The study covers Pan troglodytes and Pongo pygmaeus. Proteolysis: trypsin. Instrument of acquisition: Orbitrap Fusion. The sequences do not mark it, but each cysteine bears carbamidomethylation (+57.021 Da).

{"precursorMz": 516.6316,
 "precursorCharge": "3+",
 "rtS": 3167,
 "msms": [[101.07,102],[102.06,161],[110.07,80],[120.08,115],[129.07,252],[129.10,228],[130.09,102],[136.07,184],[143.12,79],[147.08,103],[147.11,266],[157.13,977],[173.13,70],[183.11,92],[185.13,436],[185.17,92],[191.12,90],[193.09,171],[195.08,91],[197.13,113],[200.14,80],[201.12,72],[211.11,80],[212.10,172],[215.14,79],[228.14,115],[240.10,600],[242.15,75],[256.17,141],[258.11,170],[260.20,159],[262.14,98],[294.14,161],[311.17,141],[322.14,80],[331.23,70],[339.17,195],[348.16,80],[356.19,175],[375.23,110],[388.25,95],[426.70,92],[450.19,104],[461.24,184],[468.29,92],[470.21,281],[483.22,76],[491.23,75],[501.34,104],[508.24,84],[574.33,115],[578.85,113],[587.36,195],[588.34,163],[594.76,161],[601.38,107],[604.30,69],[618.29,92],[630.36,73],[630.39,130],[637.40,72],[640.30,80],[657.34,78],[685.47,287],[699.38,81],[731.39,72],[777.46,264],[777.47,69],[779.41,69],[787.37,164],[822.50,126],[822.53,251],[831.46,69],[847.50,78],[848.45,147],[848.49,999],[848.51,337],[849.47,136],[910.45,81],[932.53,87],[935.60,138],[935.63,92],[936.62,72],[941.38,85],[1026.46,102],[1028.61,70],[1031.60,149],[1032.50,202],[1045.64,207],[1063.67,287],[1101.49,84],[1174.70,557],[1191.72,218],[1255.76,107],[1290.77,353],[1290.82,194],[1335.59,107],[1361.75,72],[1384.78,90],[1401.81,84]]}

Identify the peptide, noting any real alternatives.
EQVQQLHQLLALK [99%]

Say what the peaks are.
102.06: a1
110.07: Imm-H
129.10: y1-H2O
130.09: y1-NH3
147.11: y1
240.10: b2-H2O
258.11: b2
260.20: y2
331.23: y3
339.17: b3-H2O
356.19: int QVQ
637.40: y11-NH3²⁺
685.47: y6
822.53: y7
935.60: y8
1063.67: y9
1174.70: y10-NH3
1191.72: y10
1290.77: y11
1384.78: b12-NH3
1401.81: b12

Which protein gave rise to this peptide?
Leucine-rich repeat and coiled-coil domain-containing protein 1 (LRRCC1, H2QWD0, Pan troglodytes), residues 572 to 584; number of other genes with the same peptide: 1.